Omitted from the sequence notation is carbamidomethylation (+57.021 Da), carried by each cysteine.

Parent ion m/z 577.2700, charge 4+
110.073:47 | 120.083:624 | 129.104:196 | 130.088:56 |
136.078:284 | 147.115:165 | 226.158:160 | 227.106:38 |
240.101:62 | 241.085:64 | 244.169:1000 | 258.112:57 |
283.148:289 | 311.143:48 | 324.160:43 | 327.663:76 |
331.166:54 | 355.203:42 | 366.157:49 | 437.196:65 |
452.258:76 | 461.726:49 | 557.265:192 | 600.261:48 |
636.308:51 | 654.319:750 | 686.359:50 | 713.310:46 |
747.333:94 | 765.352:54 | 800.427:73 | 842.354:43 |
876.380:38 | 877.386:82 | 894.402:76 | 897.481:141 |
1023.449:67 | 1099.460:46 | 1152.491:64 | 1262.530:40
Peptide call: FYNNHAFEEQEPPEKSDPK - 0.99
Molecular formula: C103H144N26O35
Calculated mass: 2305.0287 Da
Intensity explained: 88%
Cleavages seen: 9 of 18
Protein: Sperm surface protein Sp17 (SPA17, Q15506)
Position in protein: 68-86
Measured neutral mass: 2305.051 Da
Order taken from the database: F1-Y2, N3-A6, Q10-E11, P13-D17
Explained peaks: Imm-H = 110.073, Imm-F = 120.083, y1-H2O+ = 129.104, y1-NH3+ = 130.088, Imm-Y = 136.078, y1+ = 147.115, y2-H2O+ = 226.158, int EP = 227.106, int EQ-H2O = 240.101, y2+ = 244.169, int EQ = 258.112, a2+ = 283.148, b2+ = 311.143, int EPP = 324.160, int KSD = 331.166, int PEK = 355.203, int NNH = 366.157, int NNHA = 437.196, int PPEK = 452.258, int PEKSD = 557.265, int PPEKSD = 654.319, b6+ = 747.333, y7+ = 800.427, b7+ = 894.402, y8+ = 897.481, b8+ = 1023.449, b9+ = 1152.491, b10-H2O+ = 1262.530

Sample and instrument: Organism: Homo sapiens. Digested with trypsin. Acquired with HCD fragmentation.